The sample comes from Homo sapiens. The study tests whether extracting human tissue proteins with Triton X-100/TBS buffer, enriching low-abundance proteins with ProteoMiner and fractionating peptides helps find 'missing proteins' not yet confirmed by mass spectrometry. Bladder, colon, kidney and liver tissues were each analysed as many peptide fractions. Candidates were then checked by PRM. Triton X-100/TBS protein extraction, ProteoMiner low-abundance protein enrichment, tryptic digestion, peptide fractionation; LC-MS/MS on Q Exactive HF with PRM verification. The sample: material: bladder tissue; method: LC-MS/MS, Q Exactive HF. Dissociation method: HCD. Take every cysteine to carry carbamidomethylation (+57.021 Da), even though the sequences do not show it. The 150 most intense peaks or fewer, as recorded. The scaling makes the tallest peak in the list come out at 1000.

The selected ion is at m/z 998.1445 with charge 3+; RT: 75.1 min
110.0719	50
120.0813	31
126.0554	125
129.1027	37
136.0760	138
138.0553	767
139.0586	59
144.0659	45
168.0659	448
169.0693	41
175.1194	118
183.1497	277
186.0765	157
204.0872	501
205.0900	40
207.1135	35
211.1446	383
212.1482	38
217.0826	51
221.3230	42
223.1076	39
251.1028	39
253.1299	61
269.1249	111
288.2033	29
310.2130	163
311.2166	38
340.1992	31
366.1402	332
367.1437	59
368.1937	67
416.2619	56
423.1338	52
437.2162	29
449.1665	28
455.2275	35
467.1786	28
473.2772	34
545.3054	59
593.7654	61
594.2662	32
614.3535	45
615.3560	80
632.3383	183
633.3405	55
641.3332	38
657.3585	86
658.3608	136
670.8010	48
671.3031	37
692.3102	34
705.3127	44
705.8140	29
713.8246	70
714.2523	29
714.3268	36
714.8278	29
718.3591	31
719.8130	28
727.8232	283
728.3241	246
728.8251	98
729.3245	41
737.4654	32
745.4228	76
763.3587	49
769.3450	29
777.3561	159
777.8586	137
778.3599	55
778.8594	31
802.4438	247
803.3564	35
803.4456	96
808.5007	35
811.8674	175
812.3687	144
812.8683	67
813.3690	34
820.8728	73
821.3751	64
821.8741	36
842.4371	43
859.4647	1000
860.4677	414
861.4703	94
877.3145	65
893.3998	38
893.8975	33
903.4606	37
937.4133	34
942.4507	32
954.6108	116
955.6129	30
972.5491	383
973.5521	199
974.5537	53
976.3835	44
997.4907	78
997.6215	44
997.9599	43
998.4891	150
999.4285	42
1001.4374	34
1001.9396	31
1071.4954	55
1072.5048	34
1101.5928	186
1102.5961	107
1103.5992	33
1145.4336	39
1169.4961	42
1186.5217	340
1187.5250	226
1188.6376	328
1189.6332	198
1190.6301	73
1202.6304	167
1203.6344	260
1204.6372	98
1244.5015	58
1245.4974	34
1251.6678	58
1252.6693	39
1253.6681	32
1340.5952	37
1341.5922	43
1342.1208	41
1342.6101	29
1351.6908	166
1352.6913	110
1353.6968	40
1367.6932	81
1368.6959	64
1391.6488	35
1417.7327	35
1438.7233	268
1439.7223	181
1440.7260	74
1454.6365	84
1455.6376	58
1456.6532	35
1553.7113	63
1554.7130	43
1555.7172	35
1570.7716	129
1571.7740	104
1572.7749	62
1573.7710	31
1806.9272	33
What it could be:
1) PLVYNMSHEDPGNVSYSEIGGLSEQIR as its M+1 isotope, probability 90%
Modified residues: none
Elemental formula: C129H199N35O45S
Matched intensity: 58%
Bonds covered: 21 of 26
Source protein: 26S proteasome regulatory subunit 10B (PSMC6, P62333)
Observed mass: 2991.412 Da (M+1 peak)
Order not fixed by the main ion series: P1-L2, N5-M6, S7-H8, P11-G12, Y16-S17
Annotated peaks: 175.1194 y1 | 288.2033 y2 | 416.2619 y3 | 545.3054 y4 | 632.3383 y5 | 745.4228 y6 | 802.4438 y7 | 859.4647 y8 | 972.5491 y9 | 1101.5928 y10 | 1351.6908 y12 | 1438.7233 y13 | 903.4606 y17(2+) | 211.1446 b2 | 310.2130 b3 | 473.2772 b4 | 718.3591 b6 | 942.4507 b8 | 1071.4954 b9 | 1186.5217 b10 | 593.7654 b10(2+) | 1340.5952 b12 | 670.8010 b12(2+) | 1454.6365 b13 | 727.8232 b13(2+) | 1553.7113 b14 | 777.3561 b14(2+) | 820.8728 b15(2+) | 842.4371 y8-NH3 | 1169.4961 b10-NH3 | 811.8674 b15-H2O(2+) | 893.3998 b16-H2O(2+) | 937.4133 b17-NH3(2+) | 1001.4374 b18-H2O(2+) | 183.1497 a2 | 217.0826 int SE | 223.1076 int SY-CO | 251.1028 int SY | 269.1249 int PGN | 368.1937 int PGNV | 455.2275 int PGNVS | 467.1786 int SYSE | 110.0719 H immonium | 136.0760 Y immonium | 212.1482 b2 isotope | 311.2166 b3 isotope | 594.2662 b10(2+) isotope | 633.3405 y5 isotope | 671.3031 b12(2+) isotope | 728.3241 b13(2+) isotope | 728.8251 b13(2+) 2nd isotope | 729.3245 b13(2+) 3rd isotope | 777.8586 b14(2+) isotope | 778.3599 b14(2+) 2nd isotope | 778.8594 b14(2+) 3rd isotope | 803.4456 y7 isotope | 812.3687 b15-H2O(2+) isotope | 812.8683 b15-H2O(2+) 2nd isotope | 813.3690 b15-H2O(2+) 3rd isotope | 821.3751 b15(2+) isotope | 821.8741 b15(2+) 2nd isotope | 860.4677 y8 isotope | 861.4703 y8 2nd isotope | 893.8975 b16-H2O(2+) isotope | 973.5521 y9 isotope | 974.5537 y9 2nd isotope | 1001.9396 b18-H2O(2+) isotope | 1072.5048 b9 isotope | 1102.5961 y10 isotope | 1103.5992 y10 2nd isotope | 1187.5250 b10 isotope | 1341.5922 b12 isotope | 1352.6913 y12 isotope | 1353.6968 y12 2nd isotope | 1439.7223 y13 isotope | 1440.7260 y13 2nd isotope | 1455.6376 b13 isotope | 1456.6532 b13 2nd isotope | 1554.7130 b14 isotope | 1555.7172 b14 2nd isotope